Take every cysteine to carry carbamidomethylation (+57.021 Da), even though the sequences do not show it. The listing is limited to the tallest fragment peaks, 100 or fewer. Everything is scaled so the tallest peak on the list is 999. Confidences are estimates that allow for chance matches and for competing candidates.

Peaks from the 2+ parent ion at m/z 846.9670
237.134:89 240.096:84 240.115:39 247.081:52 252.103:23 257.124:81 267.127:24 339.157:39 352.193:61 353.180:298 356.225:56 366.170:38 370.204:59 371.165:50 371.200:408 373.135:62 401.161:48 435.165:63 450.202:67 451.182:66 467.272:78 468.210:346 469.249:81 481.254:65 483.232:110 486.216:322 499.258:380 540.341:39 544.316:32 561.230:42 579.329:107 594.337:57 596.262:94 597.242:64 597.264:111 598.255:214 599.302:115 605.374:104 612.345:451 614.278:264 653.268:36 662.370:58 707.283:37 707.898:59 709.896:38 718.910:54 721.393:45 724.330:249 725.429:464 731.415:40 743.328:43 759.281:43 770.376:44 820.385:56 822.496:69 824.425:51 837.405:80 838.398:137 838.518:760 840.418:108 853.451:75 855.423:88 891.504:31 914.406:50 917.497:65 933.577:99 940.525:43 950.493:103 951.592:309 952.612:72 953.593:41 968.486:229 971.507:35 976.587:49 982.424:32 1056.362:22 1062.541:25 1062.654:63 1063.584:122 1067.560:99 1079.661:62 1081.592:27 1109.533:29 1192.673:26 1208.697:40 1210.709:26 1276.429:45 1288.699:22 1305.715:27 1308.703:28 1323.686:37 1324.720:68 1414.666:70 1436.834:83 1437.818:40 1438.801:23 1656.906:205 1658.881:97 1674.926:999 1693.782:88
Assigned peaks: y(3) +HSK 371.200, y(4) +Q 499.258, y(5) +L 612.345, y(6) +L 725.429, y(7) +L 838.518, y(8) +I 951.592, y(9) +Q 1079.661, y(9)^2 540.341, y(10) +E 1208.697, y(11)^2 +D 662.370, y(12) +L 1436.834, y(12)^2 718.910, b(2) +QQ 257.124, b(3) +L 370.204, b(5) +DE 614.278, b(7) +QI 855.423, b(8) +L 968.486, b(9) +L 1081.592, y(4)-H2O 481.254, y(5)-H2O 594.337, y(8)-H2O 933.577, y(12)-H2O^2 709.896, b(2)-NH3 240.096, b(3)-H2O 352.193, b(3)-NH3 353.180, b(4)-NH3 468.210, b(5)-H2O 596.262, b(5)-NH3 597.242, b(6)-H2O 724.330, b(7)-H2O 837.405, b(7)-NH3 838.398, b(8)-H2O 950.493, b(9)-H2O 1063.584, b(11)-NH3 1305.715, b(12)-H2O^2 721.393, internal DEQ 373.135, internal QLDE 486.216
Peptide candidates:
  QQLDEQILLLQHSK - high, 99%
Modifications: none
Calculated mass: 1691.9206 Da
Mass error: -0.7 ppm
Intensity explained: 57%
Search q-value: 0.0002
Protein: PALM2-AKAP2 fusion protein (PALM2AKAP2, Q9Y2D5)
Neutral mass: 1691.919 Da

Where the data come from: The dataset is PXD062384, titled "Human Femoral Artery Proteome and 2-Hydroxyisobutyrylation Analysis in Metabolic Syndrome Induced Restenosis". The sample was taken from Homo sapiens. The peptides come from proteins digested with trypsin. Mass spectrometer: timsTOF Pro. Where isotope peaks gave a fragment's charge, it was converted to its singly charged m/z.